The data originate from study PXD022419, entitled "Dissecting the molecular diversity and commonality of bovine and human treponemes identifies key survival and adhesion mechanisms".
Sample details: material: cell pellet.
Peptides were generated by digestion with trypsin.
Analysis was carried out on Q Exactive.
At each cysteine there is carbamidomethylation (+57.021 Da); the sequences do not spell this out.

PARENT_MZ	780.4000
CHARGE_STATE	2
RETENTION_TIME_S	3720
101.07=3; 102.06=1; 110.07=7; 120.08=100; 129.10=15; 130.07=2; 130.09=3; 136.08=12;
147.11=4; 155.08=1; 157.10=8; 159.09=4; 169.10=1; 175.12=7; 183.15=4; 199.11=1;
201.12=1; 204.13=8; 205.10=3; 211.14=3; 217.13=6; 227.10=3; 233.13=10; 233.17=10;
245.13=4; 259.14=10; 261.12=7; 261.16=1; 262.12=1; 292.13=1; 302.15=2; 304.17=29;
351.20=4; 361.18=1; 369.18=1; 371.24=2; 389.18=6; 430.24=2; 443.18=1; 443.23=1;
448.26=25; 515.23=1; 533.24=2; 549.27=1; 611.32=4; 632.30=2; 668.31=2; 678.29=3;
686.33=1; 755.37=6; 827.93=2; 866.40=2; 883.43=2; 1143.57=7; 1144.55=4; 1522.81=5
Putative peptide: GVFIPYQGSYPFGK
How sure: very high
Chemical formula: C77H106N16O19 | Precursor error: +2.2 ppm | Matched intensity: 75% | Bonds covered: 9 of 13 | Observed mass: 1558.785 Da | Residues whose order the peaks leave open: G1-V2, I4-Y6, G8-S9
Peak labels:
m/z 147.11: y1
m/z 204.13: y2
m/z 351.20: y3
m/z 448.26: y4
m/z 611.32: y5
m/z 755.37: y7
m/z 883.43: y8
m/z 157.10: b2
m/z 304.17: b3
m/z 130.09: y1-NH3
m/z 430.24: y4-H2O
m/z 866.40: y8-NH3
m/z 129.10: a2
m/z 183.15: IP-CO internal
m/z 211.14: IP internal
m/z 217.13: PF-CO internal
m/z 233.13: PY-CO internal
m/z 245.13: PF internal
m/z 261.12: PY internal
m/z 292.13: YQ internal
m/z 302.15: PFG internal
m/z 389.18: PYQ internal
m/z 533.24: PYQGS internal
m/z 101.07: imm. Q
m/z 120.08: imm. F
m/z 136.08: imm. Y